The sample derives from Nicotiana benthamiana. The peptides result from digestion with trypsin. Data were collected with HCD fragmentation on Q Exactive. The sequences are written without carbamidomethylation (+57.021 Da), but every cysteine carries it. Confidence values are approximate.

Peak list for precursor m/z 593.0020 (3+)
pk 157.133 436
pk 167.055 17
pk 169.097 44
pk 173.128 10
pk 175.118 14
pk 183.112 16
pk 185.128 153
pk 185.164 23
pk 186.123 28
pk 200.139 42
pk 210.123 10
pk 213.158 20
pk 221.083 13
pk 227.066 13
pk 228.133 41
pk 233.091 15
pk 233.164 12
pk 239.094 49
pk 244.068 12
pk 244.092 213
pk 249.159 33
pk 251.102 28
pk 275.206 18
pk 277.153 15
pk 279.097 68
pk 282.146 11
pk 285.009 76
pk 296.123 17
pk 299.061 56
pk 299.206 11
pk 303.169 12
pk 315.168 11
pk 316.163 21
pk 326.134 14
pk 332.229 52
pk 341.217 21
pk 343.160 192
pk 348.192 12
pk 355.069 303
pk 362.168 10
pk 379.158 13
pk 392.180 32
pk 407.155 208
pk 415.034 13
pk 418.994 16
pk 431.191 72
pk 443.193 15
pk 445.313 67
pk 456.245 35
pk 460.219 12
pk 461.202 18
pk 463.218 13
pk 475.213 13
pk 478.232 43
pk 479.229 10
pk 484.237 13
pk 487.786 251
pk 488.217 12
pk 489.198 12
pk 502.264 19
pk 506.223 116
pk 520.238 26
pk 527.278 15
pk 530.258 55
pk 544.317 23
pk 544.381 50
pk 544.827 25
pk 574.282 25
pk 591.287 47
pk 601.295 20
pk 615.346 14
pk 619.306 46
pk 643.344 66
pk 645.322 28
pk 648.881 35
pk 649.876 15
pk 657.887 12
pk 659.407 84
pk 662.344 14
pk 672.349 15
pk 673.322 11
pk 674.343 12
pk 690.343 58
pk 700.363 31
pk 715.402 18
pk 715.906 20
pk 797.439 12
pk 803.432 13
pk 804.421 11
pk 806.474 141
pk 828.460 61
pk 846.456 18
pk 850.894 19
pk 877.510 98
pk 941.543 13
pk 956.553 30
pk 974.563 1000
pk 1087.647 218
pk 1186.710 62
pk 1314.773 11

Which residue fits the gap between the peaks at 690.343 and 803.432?
With a residue mass of 113.084, leucine or isoleucine (L/I) matches the gap of 113.089.

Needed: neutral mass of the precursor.
In daltons, 1775.984, from (m/z − 1.00728) × 3.

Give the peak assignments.
y2 = 275.206, y3 = 332.229, y4 = 445.313, y5 = 544.381, y6 = 659.407, y7 = 806.474, y8 = 877.510, y9 = 974.563, y9^2 = 487.786, y10 = 1087.647, y11 = 1186.710, y12 = 1314.773, y12^2 = 657.887, y13^2 = 715.402, b2 = 185.128, b3 = 348.192, b4 = 463.218, b6 = 690.343, b7 = 803.432, y9-H2O = 956.553, y12-H2O^2 = 648.881, b6-NH3 = 673.322, a2 = 157.133, int. PA = 169.097, int. VL-CO = 185.164, int. GK = 186.123, int. QV-CO = 200.139, int. VL = 213.158, int. QV = 228.133, int. DQ = 244.092, int. LY-CO = 249.159, int. YD-CO = 251.102, int. LY = 277.153, int. YD = 279.097, int. LGK = 299.206, int. PAF = 316.163, int. QVL = 341.217, int. DQV = 343.160, int. FDV = 362.168, int. LYD = 392.180, int. YDQ = 407.155, int. PAFD = 431.191, int. DQVL = 456.245, int. YDQV = 506.223, int. LYDQ = 520.238, int. PAFDV = 530.258, int. PAFDVL = 643.344, y13^2 iso1 = 715.906

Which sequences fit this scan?
ALYDQVLPAFDVLGKK - very high, 99%

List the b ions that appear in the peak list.
b2, b3, b4, b6 and b7.

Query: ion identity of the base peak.
The peak at m/z 974.563 is assigned to y9, which represents the last 9 residues (PAFDVLGKK), charge 1+.

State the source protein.
Glyoxylate/succinic semialdehyde reductase 1 (LOC104217511, A0A1U7VVX0, Nicotiana sylvestris), residues 142 to 157.